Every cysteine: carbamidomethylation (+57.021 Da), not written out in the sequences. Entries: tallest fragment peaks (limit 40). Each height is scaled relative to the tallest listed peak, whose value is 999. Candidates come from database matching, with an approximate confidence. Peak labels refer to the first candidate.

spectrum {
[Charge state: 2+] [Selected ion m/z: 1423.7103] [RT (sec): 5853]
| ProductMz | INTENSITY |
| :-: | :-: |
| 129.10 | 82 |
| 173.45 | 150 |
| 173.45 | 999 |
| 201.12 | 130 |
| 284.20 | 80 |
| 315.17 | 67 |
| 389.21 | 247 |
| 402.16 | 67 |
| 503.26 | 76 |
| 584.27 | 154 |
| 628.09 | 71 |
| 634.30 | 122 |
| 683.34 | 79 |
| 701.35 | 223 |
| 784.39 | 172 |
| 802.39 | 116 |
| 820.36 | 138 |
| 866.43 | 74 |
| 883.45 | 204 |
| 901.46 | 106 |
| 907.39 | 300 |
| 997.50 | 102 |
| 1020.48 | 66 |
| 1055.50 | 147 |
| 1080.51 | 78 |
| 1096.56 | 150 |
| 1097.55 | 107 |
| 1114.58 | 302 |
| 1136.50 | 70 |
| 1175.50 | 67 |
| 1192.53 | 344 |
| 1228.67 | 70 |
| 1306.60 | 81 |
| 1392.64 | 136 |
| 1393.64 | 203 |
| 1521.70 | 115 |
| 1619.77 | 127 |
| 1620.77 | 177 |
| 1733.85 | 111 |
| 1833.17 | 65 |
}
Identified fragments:
1192.53	y12
1114.58	b11
907.39	y9
389.21	y4
701.35	b7
883.45	b9-18
1393.64	y14 iso1
1620.77	y16 iso1
784.39	b8-18
1096.56	b11-18
820.36	y8
1392.64	y14
201.12	b2
1619.77	y16
634.30	y6
802.39	b8
1097.55	b11-17
901.46	b9
997.50	b10-18
129.10	y1-18
683.34	b7-18
503.26	y5
402.16	DTNA internal
315.17	y3-17
1175.50	y12-17
1020.48	y10
Call: SLVDTNATVNVIVQSIGDISGEMNGNAK
Probability: 99%
Modified residues: none; Molecular formula: C118H200N34O45S; Calculated mass: 2845.4128 Da; Measured neutral mass: 2845.406 Da; Stretches of unproven order: S1-L2, V3-A7, N10-V11, V13-Q14, S15-I16, G17-D18, G21-E22, G25-K28

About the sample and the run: Organisms in this study: Sulfurospirillum multivorans and Sulfurospirillum cavolei NBRC 109482. Conditions of this sample: material: cells; extract: crude extract, short SDS gel cleanup. Enzymatic digestion was performed using trypsin. Peptides were fragmented with HCD and the spectra were recorded on Orbitrap Fusion.